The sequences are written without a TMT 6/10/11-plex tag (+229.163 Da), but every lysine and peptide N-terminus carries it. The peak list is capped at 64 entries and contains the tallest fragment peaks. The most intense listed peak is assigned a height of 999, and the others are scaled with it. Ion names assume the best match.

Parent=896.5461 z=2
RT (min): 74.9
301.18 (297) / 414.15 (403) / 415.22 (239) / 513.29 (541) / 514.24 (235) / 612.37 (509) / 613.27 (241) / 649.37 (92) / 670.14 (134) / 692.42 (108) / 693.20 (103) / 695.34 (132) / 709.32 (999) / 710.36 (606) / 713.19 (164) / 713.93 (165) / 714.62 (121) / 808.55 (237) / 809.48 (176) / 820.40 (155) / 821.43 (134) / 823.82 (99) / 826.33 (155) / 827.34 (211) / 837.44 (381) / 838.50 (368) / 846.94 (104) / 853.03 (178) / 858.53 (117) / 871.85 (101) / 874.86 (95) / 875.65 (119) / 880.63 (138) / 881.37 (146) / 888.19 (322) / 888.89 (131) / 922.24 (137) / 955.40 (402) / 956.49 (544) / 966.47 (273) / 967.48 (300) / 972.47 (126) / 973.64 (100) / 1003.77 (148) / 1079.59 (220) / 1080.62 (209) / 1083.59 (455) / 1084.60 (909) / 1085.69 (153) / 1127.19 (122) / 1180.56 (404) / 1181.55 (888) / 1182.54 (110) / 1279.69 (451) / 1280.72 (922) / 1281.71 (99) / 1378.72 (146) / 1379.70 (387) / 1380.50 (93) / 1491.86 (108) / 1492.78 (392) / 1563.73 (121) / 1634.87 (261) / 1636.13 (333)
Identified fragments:
- 709.32: y6
- 837.44: y7
- 966.47: y8
- 1079.59: y9
- 1180.56: y10
- 1279.69: y11
- 1378.72: y12
- 1491.86: y13
- 301.18: b1
- 414.15: b2
- 513.29: b3
- 955.40: b7
- 1083.59: b8
- 692.42: y6-NH3
- 820.40: y7-NH3
- 695.34: b5-H2O
- 808.55: b6-H2O
- 612.37: b4 or y5
- 514.24: b3 iso1
- 710.36: y6 iso1
Best match: ALVVTLEQPPNLLR [99%]
Theoretical neutral mass: 1791.0821 Da | Mass error: -2.5 ppm | Source protein: Eukaryotic translation initiation factor 4 gamma 1 (EIF4G1, Q04637) | Protein positions: 1530-1543 | Measured neutral mass: 1791.078 Da | Cleavage: one end was not made by the enzyme

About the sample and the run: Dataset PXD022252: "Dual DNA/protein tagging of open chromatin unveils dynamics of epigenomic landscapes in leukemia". The sample comes from Homo sapiens. Experimental condition: material: nuclear lysate; extract: streptavidin enrichment of biotin-tagged chromatin proteins. Digestion enzyme: trypsin. MS2 spectra: CID, acquired on LTQ Orbitrap. Fragment m/z values are accurate only to about 0.5.